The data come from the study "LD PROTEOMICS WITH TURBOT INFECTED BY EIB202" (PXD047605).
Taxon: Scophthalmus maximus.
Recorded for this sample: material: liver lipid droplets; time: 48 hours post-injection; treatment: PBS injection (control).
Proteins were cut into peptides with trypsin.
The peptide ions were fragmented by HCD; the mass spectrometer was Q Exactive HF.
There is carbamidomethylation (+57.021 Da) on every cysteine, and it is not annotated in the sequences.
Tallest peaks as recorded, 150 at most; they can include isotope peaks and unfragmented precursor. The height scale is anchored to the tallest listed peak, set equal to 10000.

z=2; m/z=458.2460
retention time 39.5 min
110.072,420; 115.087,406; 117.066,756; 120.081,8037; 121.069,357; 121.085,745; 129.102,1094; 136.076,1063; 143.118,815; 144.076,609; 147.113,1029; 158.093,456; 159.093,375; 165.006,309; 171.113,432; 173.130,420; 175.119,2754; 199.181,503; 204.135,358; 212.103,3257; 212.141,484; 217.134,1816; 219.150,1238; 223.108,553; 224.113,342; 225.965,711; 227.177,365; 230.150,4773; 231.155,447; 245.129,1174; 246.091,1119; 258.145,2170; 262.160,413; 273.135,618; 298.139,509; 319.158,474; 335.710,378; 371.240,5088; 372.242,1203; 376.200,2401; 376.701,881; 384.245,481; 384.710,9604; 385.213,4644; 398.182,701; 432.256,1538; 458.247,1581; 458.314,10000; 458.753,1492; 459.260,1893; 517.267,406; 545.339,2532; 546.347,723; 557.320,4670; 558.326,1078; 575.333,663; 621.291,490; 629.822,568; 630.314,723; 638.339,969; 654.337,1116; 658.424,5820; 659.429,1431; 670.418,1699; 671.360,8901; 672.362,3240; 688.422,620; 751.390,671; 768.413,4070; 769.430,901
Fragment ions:
mz,ion
175.119,y1 +R
371.240,y3 +PV
557.320,y4 +W
671.360,y5 +N
768.413,y6 +P
384.710,y6^2
245.129,b2 +FP
158.093,y1-NH3
654.337,y5-NH3
751.390,y6-NH3
376.200,y6-NH3^2
217.134,a2
458.247,prec^2
212.103,int(PN)
398.182,int(PNW)
120.081,imm. F
159.093,imm. W
121.085,imm. F iso1
372.242,y3 iso1
376.701,y6-NH3^2 iso1
385.213,y6^2 iso1
458.753,prec^2 iso1
558.326,y4 iso1
672.362,y5 iso1
Proposed peptides:
  FPNWPVR - firm
Modified residues: none
Molecular formula: C45H62N12O9
Precursor mass error: +1.3 ppm
Matched intensity: 56%
Bonds covered: 5 of 6
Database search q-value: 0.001
Observed mass: 914.477 Da
Order not shown by the fragments: P5-V6